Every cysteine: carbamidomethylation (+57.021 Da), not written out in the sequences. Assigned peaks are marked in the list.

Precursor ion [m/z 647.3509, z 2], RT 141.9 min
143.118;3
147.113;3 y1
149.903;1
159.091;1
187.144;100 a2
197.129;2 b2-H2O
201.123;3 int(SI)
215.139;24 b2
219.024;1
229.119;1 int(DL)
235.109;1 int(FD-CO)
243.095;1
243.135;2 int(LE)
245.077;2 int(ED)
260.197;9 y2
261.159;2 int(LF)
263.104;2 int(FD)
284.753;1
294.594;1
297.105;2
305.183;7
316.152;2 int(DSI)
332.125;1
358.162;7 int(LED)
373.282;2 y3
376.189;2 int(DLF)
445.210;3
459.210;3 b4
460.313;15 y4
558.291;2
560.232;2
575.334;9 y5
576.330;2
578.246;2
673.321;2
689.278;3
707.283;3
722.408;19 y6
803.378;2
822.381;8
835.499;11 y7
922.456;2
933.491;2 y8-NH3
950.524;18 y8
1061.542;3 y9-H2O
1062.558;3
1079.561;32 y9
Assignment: TLEDLFDSILK
Probability correct: 99%
Other possibilities: none found
Modified residues: none
Formula: C59H96N12O20
Theoretical neutral mass: 1292.6864 Da
Mass error: +0.7 ppm
Matched intensity: 84%
Bond coverage: 9 of 10
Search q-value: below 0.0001
Source protein: Putative adenylate cyclase (cyaA10, Q6MJU7)
Residues: 167-177
Residues whose order the peaks leave open: T1-L2

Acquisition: Experimental condition: organism: Bdellovibrio bacteriovorus; material: cells; extract: whole cell extract; method: Q Exactive, HCD, 120 min gradient. For digestion, trypsin was used. Precursors were fragmented using HCD.